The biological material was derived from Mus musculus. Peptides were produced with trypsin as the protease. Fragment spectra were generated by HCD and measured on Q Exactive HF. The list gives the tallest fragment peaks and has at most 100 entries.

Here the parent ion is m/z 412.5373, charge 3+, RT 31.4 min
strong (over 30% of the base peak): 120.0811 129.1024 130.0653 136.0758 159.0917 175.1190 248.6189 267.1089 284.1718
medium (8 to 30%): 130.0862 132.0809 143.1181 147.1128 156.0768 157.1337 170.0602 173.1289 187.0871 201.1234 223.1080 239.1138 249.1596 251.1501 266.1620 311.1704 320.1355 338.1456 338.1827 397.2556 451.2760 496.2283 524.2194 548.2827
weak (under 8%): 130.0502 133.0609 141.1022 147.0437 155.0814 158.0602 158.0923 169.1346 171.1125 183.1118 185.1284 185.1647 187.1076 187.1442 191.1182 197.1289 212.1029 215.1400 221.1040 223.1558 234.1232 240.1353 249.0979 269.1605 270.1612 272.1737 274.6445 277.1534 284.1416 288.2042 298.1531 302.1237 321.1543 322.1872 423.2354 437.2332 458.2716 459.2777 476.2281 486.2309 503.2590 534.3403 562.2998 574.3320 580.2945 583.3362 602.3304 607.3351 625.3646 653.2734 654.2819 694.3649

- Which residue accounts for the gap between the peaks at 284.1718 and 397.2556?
  Gap 113.0838: leucine or isoleucine (L/I), residue mass 113.0841.

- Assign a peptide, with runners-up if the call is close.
  #1 HEAWEWLHK - 0.99

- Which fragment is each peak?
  [(129.1024, "y1-H2O"), (130.0862, "y1-NH3"), (147.1128, "y1"), (159.0917, "W immonium"), (239.1138, "a2"), (249.0979, "b2-H2O"), (266.1620, "y2-H2O"), (267.1089, "b2"), (284.1718, "y2"), (320.1355, "b3-H2O"), (338.1456, "b3"), (397.2556, "y3"), (437.2332, "internal-WLH"), (583.3362, "y4"), (653.2734, "b5"), (694.3649, "y5-H2O")]

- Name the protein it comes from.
  Acetyl-coenzyme A synthetase 2-like, mitochondrial (Acss1, Q99NB1), residues 415 to 423.